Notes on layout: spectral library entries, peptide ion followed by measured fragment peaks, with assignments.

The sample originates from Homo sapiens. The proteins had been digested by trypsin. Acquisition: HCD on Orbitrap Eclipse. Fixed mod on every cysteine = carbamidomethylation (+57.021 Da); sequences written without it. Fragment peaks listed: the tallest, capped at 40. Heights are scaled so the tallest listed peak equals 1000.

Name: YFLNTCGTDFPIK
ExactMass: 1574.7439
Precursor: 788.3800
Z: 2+
           n  Product m/z           RA   Annotation
===================================================
           1     1265.621          375          y11
           2     1249.605          100
           3     1223.571          138
           4     1222.583          206
           5     1221.587          107
           6     1152.525          523          y10
           7     1135.521          157      y10-NH3
           8     1091.446          109
           9     1038.484          310           y9
          10      996.510           97
          11      943.479           99
          12      937.437          261           y8
          13      877.409          131
          14      874.437          104
          15      839.404          112
          16      804.359           98
          17      777.412          244           y7
          18      743.392          244
          19      685.826           90
          20      677.411          100
          21      676.421           95
          22      612.304          246
          23      611.810          197
          24      611.305          122
          25      509.244           88
          26      504.319          345           y4
          27      357.250          395           y3
          28      311.139          599           b2
          29      283.144         1000           a2
          30      227.103          219
          31      211.144           98  internal PI
          32      199.108           91
          33      183.149          228 internal PI-CO
          34      181.562          226
          35      149.635          102
          36      147.112          233           y1
          37      136.075          714       imm(Y)
          38      133.042          141  imm(C(cam))
          39      129.102          141       y1-H2O
          40      120.080          704       imm(F)
Certainty: 99%

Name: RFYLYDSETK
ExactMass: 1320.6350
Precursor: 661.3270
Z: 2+
           n  Product m/z           RA   Annotation
===================================================
           1     1175.549          273           b9
           2     1158.592          201
           3     1108.525          238
           4     1087.541          263
           5     1074.486          747           b8
           6     1046.502          421
           7      974.448          302
           8      945.448          239           b7
           9      944.510          439
          10      943.520          404
          11      935.473          319
          12      858.419         1000           b6
          13      845.442          748
          14      844.454          684
          15      835.413          422
          16      732.361          547
          17      731.372          572
          18      721.364          852
          19      652.822          679   prec-NH3²⁺
          20      652.322          674   prec-H2O²⁺
          21      647.332          296
          22      604.791          252
          23      580.317          255           b4
          24      546.287          300
          25      478.229          199
          26      464.235          356           y4
          27      379.163          279
          28      376.184          263
          29      361.152          330
          30      261.155          282
          31      248.160          678           y2
          32      235.118          388
          33      223.107          215
          34      216.097          247
          35      210.025          240
          36      207.122          233
          37      147.112          422           y1
          38      136.075          812       imm(Y)
          39      130.085          279       y1-NH3
          40      129.101          566       y1-H2O
Certainty: 99%

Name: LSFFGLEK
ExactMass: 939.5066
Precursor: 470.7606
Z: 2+
           n  Product m/z           RA   Annotation
===================================================
           1      837.413           86
           2      827.433         1000           y7
           3      770.512           70
           4      740.403          725           y6
           5      657.430           76
           6      607.394          106
           7      594.328          124
           8      593.334          468           y5
           9      572.298           52
          10      524.281           63
          11      453.245           91
          12      447.249          114
          13      446.263          386           y4
          14      439.208           75
          15      419.232           52
          16      389.236           87           y3
          17      352.165          152 internal FFG
          18      299.170           54
          19      295.144           60  internal FF
          20      276.156          164           y2
          21      267.150          118 internal FF-CO
          22      258.145          221       y2-H2O
          23      240.136           79
          24      235.107           98  internal SF
          25      217.139          115
          26      207.112          102 internal SF-CO
          27      205.100           62  internal FG
          28      201.123          302           b2
          29      199.181           51
          30      181.562          111
          31      181.527           61
          32      175.119           66
          33      173.128          434           a2
          34      171.112           84  internal GL
          35      147.112          159           y1
          36      143.117          135 internal GL-CO
          37      136.075          171
          38      130.085           69       y1-NH3
          39      129.101          178       y1-H2O
          40      120.080          567       imm(F)
Certainty: 99%

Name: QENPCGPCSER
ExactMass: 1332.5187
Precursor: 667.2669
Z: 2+
           n  Product m/z           RA   Annotation
===================================================
           1     1216.458          134
           2     1077.411          171
           3     1076.423          364           y9
           4      962.386         1000           y8
           5      875.420          253
           6      868.906          127
           7      868.418          147
           8      867.949          146
           9      865.339          184           y7
          10      812.887          109
          11      812.401          130
          12      804.390          115
          13      705.302          563           y6
          14      674.355          165
          15      658.266          453   prec-H2O²⁺
          16      649.278          222
          17      648.296          312
          18      560.316          124
          19      481.693          468         y8²⁺
          20      457.261          490
          21      429.084          263
          22      391.187          132           y3
          23      372.155          130           b3
          24      359.027          924
          25      355.063          143
          26      258.102          165
          27      241.080          177       b2-NH3
          28      240.094          176       b2-H2O
          29      239.096          158
          30      230.108          108
          31      219.116          281
          32      212.102          175
          33      210.023          202
          34      195.077          116
          35      181.569          204
          36      175.118          326           y1
          37      155.116          146
          38      149.638          109
          39      138.054          115
          40      129.101          375
Certainty: 99%